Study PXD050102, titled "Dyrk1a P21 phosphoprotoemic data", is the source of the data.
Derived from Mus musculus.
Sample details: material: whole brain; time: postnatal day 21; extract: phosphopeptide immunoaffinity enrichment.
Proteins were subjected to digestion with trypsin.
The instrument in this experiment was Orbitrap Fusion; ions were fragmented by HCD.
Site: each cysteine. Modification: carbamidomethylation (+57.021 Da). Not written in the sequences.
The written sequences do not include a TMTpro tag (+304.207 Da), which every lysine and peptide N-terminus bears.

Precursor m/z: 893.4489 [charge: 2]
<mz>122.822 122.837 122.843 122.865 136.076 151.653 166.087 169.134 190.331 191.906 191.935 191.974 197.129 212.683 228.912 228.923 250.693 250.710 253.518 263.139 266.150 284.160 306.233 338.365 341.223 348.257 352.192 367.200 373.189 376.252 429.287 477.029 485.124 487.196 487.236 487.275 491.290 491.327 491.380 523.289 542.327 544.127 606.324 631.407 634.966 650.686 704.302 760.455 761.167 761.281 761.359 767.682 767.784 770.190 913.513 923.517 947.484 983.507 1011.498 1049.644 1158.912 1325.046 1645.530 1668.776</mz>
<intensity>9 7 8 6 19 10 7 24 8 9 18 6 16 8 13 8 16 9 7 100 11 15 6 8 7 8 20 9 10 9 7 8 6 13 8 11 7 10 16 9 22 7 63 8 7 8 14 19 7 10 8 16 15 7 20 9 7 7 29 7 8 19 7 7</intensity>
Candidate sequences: {"AM(ox)T(ph)PPLPVSTQPF": 0.99}
Mods: oxidation on M2 and phosphorylation on T3; Molecular formula: C72[13C]7H126N15[15N]2O25PS; Calculated monoisotopic mass: 1784.8745 Da; Mass error: +4.9 ppm; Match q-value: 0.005; Protein: A-kinase anchor protein 1, mitochondrial (Akap1, O08715); Location: 485-497; Observed mass: 1784.883 Da; Peptide ends: one end was not made by the enzyme
Peaks accounted for:
166.087 → y1
263.139 → y2
376.252 → b1
523.289 → b2
704.302 → b3
1011.498 → b6
373.189 → y3-H2O
606.324 → b3-H3PO4
913.513 → b6-H3PO4
348.257 → a1
266.150 → internal PVS-H2O
284.160 → internal PVS